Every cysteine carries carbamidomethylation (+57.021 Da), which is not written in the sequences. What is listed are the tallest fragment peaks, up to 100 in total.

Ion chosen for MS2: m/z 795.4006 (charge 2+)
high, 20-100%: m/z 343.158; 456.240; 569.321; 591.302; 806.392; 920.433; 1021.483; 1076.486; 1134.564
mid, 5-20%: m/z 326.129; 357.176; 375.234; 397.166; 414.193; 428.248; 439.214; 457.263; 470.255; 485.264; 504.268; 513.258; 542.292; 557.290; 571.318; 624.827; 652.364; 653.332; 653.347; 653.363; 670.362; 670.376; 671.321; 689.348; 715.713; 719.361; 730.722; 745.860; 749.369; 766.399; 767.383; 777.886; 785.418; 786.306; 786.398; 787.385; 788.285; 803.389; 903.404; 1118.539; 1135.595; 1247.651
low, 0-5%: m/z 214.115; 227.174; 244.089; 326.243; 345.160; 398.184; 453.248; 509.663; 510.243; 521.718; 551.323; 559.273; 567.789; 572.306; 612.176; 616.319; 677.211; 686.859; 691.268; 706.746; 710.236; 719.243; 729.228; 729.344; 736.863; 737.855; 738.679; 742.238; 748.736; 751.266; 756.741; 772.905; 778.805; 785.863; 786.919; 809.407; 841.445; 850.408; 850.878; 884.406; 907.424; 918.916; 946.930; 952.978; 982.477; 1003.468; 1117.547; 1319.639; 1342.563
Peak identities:
375.234  y3 +ISR
504.268  y4 +E
591.302  y5 +S
719.361  y6 +Q
806.392  y7 +S
920.433  y8 +N
1021.483  y9 +T
1134.564  y10 +I
567.789  y10(2+)
1247.651  y11 +L
745.860  y13(2+) +NE
214.115  b2 +VN
343.158  b3 +E
456.240  b4 +L
569.321  b5 +I
670.376  b6 +T
903.404  y8-NH3
1003.468  y9-H2O
1117.547  y10-NH3
559.273  y10-NH3(2+)
736.863  y13-H2O(2+)
326.129  b3-NH3
439.214  b4-NH3
551.323  b5-H2O
652.364  b6-H2O
653.347  b6-NH3
766.399  b7-H2O
767.383  b7-NH3
982.477  b9-NH3
428.248  a4
786.398  precursor-H2O(2+)
227.174  int(LI)
244.089  int(NE)
357.176  int(NEL)
457.263  int(ELIT)
470.255  int(NELI)
ID: VNELITNSQSEISR
Confidence: very high
Other candidates: nothing close
Modifications: none; Error: -12.0 ppm; Share of listed intensity explained: 62%; Bond coverage: 11 of 13; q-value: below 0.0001; Observed mass: 1588.787 Da; Residues the ladder does not order: I12-R14

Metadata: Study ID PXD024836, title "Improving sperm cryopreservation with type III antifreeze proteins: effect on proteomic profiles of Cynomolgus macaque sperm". Conditions of this sample: organism: Macaca fascicularis; material: sperm. Enzymatic digestion was performed using trypsin. Acquisition instrument: timsTOF Pro.